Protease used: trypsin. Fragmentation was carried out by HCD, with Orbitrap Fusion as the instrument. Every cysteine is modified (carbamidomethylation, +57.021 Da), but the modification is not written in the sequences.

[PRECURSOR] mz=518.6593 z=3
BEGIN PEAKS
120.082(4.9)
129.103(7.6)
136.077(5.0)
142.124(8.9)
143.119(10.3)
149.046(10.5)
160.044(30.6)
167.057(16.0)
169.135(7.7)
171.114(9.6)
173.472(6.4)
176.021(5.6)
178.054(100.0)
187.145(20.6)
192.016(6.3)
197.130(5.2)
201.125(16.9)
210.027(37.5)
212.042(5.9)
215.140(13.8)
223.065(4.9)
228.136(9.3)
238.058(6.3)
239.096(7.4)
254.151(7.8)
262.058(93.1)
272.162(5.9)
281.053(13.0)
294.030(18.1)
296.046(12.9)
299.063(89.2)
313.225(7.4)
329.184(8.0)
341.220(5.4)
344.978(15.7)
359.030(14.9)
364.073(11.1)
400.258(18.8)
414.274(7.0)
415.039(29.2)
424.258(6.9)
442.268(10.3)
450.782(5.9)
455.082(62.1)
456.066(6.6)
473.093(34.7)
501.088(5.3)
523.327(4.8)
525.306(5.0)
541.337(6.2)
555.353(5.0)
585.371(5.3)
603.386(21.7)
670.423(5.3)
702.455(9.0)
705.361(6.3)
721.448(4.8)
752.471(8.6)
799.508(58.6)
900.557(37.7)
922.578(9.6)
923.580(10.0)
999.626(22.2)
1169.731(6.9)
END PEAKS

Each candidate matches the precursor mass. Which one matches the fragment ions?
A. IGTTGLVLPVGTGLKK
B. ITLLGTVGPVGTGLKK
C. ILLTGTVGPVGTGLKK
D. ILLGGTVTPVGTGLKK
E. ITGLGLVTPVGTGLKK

Answer: E, ITGLGLVTPVGTGLKK. Counting the matched b and y ions gives 6 for A, 6 for B, 4 for C, 8 for D and 14 for E.

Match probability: 0.99
Peak annotations:
y8 799.508
y9 900.557
y10 999.626
y6 603.386
a2 187.145
y8++ 400.258
b2 215.140
b5 442.268
int. GLG 228.136
y7 702.455
int. TGLG 329.184
b3-H2O 254.151
y1-H2O 129.103
a5 414.274
b5-H2O 424.258
y12 1169.731
b3 272.162
y9++ 450.782
int. GLGL 341.220
y12++ 585.371
y14++ 670.423
b2-H2O 197.130
int. PVGTGL 525.306
b6 555.353